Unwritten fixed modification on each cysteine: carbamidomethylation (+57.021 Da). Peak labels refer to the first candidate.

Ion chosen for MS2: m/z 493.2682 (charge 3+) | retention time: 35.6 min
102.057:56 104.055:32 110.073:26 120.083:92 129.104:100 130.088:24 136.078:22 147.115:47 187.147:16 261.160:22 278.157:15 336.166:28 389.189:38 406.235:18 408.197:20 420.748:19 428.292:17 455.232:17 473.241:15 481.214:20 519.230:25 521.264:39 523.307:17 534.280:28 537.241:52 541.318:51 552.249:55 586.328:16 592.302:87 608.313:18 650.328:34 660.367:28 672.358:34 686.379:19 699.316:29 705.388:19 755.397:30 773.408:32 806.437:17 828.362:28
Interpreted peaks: 147.115 -> y1 +K | 406.235 -> y4 +GTT | 521.264 -> y5 +N(+0.98) | 592.302 -> y6 +A | 705.388 -> y7 +I | 806.437 -> y8 +T | 541.318 -> b5 | 672.358 -> b6 +M | 773.408 -> b7 +T | 129.104 -> y1-H2O | 130.088 -> y1-NH3 | 523.307 -> b5-H2O | 755.397 -> b7-H2O | 104.055 -> imm(M)
Putative peptide: RIPSSMTIAN(+0.98)GTTK, very strong
Modifications: deamidation on N10 | Chemical formula: C61H108N18O22S | Calculated mass: 1476.7606 Da | Backbone bonds with an ion: 7 of 13 | Protein's organism: Brochothrix thermosphacta | Order taken from the database: R1-S5, G11-T13

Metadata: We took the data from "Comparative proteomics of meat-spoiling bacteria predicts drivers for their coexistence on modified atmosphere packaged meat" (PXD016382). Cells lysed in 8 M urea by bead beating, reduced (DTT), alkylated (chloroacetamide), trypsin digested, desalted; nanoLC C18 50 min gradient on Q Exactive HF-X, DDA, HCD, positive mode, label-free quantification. Sample conditions: material: bacterial cells; medium: meat simulation medium; time: exponential growth phase. enzyme=trypsin. These are HCD spectra acquired on Q Exactive HF-X.